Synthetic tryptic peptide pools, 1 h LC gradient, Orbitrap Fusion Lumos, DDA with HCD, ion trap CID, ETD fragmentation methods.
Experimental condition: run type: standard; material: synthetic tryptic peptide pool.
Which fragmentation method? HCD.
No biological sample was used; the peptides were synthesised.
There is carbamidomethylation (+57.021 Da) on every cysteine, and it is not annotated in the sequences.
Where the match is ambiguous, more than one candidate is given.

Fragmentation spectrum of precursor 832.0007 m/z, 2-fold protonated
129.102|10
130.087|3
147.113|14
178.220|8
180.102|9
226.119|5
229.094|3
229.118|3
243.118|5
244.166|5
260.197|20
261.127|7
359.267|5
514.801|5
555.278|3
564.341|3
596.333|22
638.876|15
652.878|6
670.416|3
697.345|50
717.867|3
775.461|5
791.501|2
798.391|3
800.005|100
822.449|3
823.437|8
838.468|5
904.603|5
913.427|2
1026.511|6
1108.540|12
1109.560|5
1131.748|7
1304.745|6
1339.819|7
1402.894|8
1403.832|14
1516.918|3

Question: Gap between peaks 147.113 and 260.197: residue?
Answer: They sit 113.084 apart, and that matches leucine or isoleucine (L/I) (residue mass 113.084).

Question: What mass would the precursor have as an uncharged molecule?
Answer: Result 1661.987 Da; calc: (m/z − 1.00728) × 2.

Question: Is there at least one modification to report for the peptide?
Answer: Yes. Reportable: oxidation on M2.

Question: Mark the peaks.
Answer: 147.113 y(1) +K, 260.197 y(2) +I, 359.267 y(3) +V, 904.603 y(7), 1131.748 y(9) +NL, 1402.894 y(12) +ASL, 775.461 y(13)²⁺ +M(ox), 261.127 b(2) +IM(ox), 514.801 b(9)²⁺, 596.333 b(10)²⁺ +Y, 1304.745 b(11) +L, 652.878 b(11)²⁺, 1403.832 b(12) +V, 1516.918 b(13) +I, 129.102 y(1)-H2O, 130.087 y(1)-NH3, 243.118 b(2)-H2O, 1339.819 b(12)-CH4SO, 800.005 p-CH4SO²⁺

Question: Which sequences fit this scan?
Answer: IM(ox)ASLNLLRYLVIK (near certain)

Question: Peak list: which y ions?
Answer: y1, y2, y3, y7, y9, y12 and y13.